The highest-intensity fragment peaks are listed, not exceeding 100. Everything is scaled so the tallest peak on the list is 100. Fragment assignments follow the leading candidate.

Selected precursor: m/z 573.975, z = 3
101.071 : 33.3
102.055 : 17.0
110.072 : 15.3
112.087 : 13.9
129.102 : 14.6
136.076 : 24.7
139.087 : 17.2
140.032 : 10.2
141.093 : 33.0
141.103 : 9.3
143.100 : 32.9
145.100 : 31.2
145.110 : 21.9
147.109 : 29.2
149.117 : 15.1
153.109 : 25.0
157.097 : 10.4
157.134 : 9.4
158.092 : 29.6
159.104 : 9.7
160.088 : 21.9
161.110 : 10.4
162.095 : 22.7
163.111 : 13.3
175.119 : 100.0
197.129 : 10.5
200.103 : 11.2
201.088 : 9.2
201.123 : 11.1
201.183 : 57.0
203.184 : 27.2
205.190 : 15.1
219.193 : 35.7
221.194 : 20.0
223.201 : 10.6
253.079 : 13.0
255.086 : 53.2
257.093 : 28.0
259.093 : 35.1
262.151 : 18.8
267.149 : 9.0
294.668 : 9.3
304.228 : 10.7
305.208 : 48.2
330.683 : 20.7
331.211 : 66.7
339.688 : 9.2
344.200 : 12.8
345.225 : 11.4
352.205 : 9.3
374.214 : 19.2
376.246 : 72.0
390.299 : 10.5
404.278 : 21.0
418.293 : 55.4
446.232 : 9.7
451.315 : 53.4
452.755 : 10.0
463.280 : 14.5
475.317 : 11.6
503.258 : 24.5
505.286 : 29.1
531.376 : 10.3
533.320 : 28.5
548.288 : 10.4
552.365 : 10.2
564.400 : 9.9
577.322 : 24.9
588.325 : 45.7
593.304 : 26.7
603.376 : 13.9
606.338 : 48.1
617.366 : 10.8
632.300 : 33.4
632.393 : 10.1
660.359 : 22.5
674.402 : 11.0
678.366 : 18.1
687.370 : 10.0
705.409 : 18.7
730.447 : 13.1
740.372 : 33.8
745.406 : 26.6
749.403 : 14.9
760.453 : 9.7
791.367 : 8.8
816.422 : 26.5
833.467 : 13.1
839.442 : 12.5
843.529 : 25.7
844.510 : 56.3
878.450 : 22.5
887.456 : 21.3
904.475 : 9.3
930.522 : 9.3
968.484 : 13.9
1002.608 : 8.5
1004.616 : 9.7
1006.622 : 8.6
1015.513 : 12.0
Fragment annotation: 175.12: y1 +R, 374.21: y3 +AQ, 503.26: y4 +E, 632.30: y5 +E, 816.42: y7 +AL, 887.46: y8 +A, 1015.51: y9 +Q, 376.25: b1 +(itraq8)-A, 505.29: b2 +E, 606.34: b3 +T, 705.41: b4 +V, 833.47: b5 +Q, 158.09: y1-NH3, 588.33: b3-H2O, 101.07: Imm-Q, 102.06: Imm-E, 112.09: Imm-R-NH3
Call: (itraq8)-AETVQAALEEAQR
Reliability: 99%
PTMs: an iTRAQ 8-plex tag on the N-terminus
Monoisotopic mass: 1718.9106 Da
Matched intensity: 26%
Cleavages seen: 10 of 12
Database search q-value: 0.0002
Source protein: Laminin subunit beta-2 (LAMB2, P55268)
Position in protein: 1604-1616
Precursor neutral mass: 1718.903 Da
Further peaks fit a co-eluting peptide: (itraq8)-ASNTAEVFFDGVR, charge 3, m/z 572.97; its peaks: 331.21: y3, 446.23: y4, 463.28: b2, 577.32: b3, 593.30: y5, 740.37: y6, 839.44: y7, 878.45: b6, 968.48: y8

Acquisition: Organism: Homo sapiens. Conditions of this sample: material: uterosacral ligament connective tissue. enzyme=trypsin. Mass spectrometer used: Q Exactive.